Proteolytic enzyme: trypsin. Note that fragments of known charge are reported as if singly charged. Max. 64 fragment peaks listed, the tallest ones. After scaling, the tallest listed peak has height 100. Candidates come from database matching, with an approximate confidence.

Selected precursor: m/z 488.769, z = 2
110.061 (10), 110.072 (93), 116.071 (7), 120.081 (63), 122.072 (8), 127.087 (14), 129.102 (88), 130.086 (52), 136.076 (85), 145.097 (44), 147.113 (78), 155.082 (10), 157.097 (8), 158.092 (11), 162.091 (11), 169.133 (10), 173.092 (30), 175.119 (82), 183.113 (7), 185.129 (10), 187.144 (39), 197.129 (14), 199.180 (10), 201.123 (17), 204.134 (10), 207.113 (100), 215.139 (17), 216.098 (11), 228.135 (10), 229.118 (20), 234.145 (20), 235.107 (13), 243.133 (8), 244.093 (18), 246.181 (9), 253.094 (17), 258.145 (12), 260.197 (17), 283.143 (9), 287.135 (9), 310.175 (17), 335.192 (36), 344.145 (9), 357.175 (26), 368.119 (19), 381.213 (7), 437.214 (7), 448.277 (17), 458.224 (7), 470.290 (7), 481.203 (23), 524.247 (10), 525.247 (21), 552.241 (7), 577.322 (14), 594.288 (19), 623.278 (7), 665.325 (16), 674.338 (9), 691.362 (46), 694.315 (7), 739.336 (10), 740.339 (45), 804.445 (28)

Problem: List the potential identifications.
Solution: ATLNELTSK - 0.99

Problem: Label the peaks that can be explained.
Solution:
y1: 147.113
y2: 234.145
y3: 335.192
y4: 448.277
y5: 577.322
y6: 691.362
y7: 804.445
b2: 173.092
y1-H2O: 129.102
y1-NH3: 130.086
y6-NH3: 674.338
b2-H2O: 155.082
a2: 145.097
internal LNE: 357.175
internal TLNE: 458.224

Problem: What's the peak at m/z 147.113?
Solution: The m/z 147.113 peak is y1, meaning the last residue (K), charge 1+.

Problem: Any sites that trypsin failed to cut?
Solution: Count: 0.

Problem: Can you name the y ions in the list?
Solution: y1, y2, y3, y4, y5, y6 and y7.